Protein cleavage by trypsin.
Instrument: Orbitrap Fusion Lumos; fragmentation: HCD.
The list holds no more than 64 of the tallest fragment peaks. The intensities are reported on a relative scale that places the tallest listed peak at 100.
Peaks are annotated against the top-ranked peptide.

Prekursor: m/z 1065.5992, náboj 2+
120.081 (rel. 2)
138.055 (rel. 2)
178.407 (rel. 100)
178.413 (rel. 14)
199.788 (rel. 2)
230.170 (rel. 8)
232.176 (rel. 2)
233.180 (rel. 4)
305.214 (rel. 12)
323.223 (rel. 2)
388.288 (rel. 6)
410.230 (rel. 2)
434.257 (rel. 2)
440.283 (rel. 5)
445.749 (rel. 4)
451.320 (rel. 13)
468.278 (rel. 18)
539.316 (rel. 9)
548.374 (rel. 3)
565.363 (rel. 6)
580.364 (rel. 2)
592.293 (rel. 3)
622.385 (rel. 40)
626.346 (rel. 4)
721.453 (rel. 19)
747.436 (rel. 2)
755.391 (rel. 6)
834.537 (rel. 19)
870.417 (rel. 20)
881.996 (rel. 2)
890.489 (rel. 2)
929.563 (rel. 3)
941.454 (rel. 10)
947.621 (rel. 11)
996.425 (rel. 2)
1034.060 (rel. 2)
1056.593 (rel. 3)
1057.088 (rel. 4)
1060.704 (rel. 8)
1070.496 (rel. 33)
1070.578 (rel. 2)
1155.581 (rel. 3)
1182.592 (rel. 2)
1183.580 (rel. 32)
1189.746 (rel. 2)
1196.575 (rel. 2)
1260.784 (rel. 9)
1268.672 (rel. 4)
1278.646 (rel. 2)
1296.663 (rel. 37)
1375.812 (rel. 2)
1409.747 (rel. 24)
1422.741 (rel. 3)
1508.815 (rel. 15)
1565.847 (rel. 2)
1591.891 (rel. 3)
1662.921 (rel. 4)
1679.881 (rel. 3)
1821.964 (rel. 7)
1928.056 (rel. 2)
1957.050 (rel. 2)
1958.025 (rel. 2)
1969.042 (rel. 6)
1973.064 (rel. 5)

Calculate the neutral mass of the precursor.
The value is 2129.184 Da, the product of (m/z − 1.00728) and 2.

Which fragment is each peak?
451.320: y1
565.363: y2
622.385: y3
721.453: y4
834.537: y5
947.621: y6
1060.704: y7
1189.746: y8
1260.784: y9
1375.812: y10
1591.891: y12
1662.921: y13
468.278: b1
539.316: b2
626.346: b3
755.391: b4
870.417: b5
941.454: b6
1070.496: b7
1183.580: b8
1296.663: b9
1409.747: b10
1508.815: b11
1565.847: b12
1679.881: b13
1278.646: b9-H2O
440.283: a1
1155.581: a8
1268.672: a9
1056.593: parent-H2O^2
1057.088: parent-NH3^2
305.214: whole tag

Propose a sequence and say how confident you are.
[+304.2071]-YASEDAELLLVGNK[+304.2071]
Conf.: 99%

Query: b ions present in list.
b1, b2, b3, b4, b5, b6, b7, b8, b9, b10, b11, b12 and b13.

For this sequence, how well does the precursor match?
Calculated m/z 1065.6005 implies an error of -1.3 ppm.

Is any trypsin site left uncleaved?
Missed sites: 0.